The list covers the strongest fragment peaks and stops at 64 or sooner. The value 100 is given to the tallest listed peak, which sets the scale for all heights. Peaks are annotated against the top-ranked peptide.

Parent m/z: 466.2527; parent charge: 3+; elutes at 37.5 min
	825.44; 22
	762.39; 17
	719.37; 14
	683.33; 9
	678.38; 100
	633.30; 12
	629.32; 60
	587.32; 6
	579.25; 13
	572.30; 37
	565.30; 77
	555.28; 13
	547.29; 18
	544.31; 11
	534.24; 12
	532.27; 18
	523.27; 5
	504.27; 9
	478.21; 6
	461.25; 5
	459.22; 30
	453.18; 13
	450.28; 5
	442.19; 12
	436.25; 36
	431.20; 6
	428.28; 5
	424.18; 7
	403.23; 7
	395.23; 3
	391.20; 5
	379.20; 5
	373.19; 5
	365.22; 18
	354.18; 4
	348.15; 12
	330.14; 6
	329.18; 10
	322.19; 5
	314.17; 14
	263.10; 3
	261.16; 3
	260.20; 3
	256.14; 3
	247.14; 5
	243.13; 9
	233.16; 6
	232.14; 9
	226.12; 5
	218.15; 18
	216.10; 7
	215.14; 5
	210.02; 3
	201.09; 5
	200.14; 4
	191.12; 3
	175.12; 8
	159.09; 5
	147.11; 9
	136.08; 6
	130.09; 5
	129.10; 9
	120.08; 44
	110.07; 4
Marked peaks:
| m/z | ion |
|---|---|
| 147.11 | y1 +K |
| 218.15 | y2 +A |
| 365.22 | y3 +F |
| 436.25 | y4 +A |
| 565.30 | y5 +E |
| 678.38 | y6 +I |
| 825.44 | y7 +F |
| 459.22 | b4 |
| 572.30 | b5 +L |
| 719.37 | b6 +F |
| 129.10 | y1-H2O |
| 130.09 | y1-NH3 |
| 200.14 | y2-H2O |
| 547.29 | y5-H2O |
| 226.12 | b2-H2O |
| 442.19 | b4-NH3 |
| 555.28 | b5-NH3 |
| 544.31 | a5 |
| 201.09 | int EA |
| 215.14 | int IE-CO |
| 216.10 | int SQ |
| 233.16 | int LF-CO |
| 243.13 | int IE |
| 261.16 | int LF |
| 314.17 | int IEA |
| 329.18 | int SQL |
| 120.08 | imm. F |
First choice: DKSQLFIEAFAK
Certainty: very strong
Other candidates: -
PTMs: none
Monoisotopic mass: 1395.7398 Da
Bonds covered: 8 of 11
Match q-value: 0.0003
Protein match: T-complex protein 1 subunit eta (PPAR00522_LOCUS4952, A0A7S0UPR3)
Protein positions: 435-446
Residues the ladder does not order: D1-Q4

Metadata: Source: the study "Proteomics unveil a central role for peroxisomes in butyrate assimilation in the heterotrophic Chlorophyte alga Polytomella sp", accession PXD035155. Sample: Polytomella sp. SAG 198.80. The sample: strain: SAG 198.80; material: cells; medium: HBP medium with butyrate (1 gC/L); time: exponential growth phase. Digestion of the proteins employed trypsin. What were the spectra measured on? Q Exactive HF.